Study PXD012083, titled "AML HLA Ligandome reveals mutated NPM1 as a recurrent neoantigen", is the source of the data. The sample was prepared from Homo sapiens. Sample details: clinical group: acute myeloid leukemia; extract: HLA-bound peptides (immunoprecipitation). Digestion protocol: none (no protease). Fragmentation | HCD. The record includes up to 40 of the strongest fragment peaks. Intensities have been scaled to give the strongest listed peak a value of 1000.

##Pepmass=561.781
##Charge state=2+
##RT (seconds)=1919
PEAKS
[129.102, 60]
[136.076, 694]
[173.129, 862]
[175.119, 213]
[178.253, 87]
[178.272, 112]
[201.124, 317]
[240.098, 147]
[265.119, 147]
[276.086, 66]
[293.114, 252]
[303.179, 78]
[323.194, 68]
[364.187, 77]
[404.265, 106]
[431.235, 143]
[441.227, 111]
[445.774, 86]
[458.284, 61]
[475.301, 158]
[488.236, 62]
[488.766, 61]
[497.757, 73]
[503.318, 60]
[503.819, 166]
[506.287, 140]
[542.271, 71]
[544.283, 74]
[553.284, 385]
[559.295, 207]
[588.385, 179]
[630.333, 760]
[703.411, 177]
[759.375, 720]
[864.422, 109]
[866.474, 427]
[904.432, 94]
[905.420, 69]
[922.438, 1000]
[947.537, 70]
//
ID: SLYEAQQQR 99%
PTMs: none; Chemical formula: C47H75N15O17; Theoretical neutral mass: 1121.5465 Da; Intensity explained: 65%; Taxon: Homo sapiens; Precursor neutral mass: 1121.547 Da
Fragment annotation:
ion	m/z
Y immonium	136.08
a2	173.13
y1	175.12
b2	201.12
internal YE-CO	265.12
internal YE	293.11
y2	303.18
b3	364.19
y3	431.24
y4-NH3	542.27
y4	559.30
y5	630.33
y6	759.38
y7-H2O	904.43
y7-NH3	905.42
y7	922.44
Likely also present: EQYDLATKR (2+), giving y3 404.27, y4 475.30, y5 588.39, y6 703.41, y7 866.47